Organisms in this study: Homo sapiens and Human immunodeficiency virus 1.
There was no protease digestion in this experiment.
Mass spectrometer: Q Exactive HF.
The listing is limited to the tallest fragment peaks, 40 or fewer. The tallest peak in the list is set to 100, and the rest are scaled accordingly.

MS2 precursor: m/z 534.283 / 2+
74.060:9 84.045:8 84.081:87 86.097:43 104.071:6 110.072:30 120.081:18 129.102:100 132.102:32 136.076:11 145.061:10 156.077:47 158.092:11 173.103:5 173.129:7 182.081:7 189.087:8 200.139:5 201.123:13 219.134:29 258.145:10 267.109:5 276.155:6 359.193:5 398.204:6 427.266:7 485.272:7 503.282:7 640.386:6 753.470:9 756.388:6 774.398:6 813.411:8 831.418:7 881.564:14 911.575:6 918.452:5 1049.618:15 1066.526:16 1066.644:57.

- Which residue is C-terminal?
  The residue is leucine or isoleucine (L/I).

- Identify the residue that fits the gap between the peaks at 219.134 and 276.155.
  The separation is 57.021, consistent with glycine (G) at residue mass 57.021.

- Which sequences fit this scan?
  STKSVSTTGSL
Estimated confidence: very high, 99%

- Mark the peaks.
  y1 132.102
y2 219.134
y3 276.155
b2 189.087
b5 503.282
y2-H2O 201.123
y3-H2O 258.145
y4-H2O 359.193
b5-H2O 485.272
b8-H2O 774.398
b9-H2O 831.418
b10-H2O 918.452
imm(T) 74.060
imm(K-NH3) 84.081
imm(L/I) 86.097

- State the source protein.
  CLIP-associating protein 1 (CLASP1, Q7Z460, Homo sapiens), residues 585 to 595.

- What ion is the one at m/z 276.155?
  m/z 276.155: y3, the last 3 residues (GSL), charge 1+.

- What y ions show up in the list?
  y1, y2 and y3.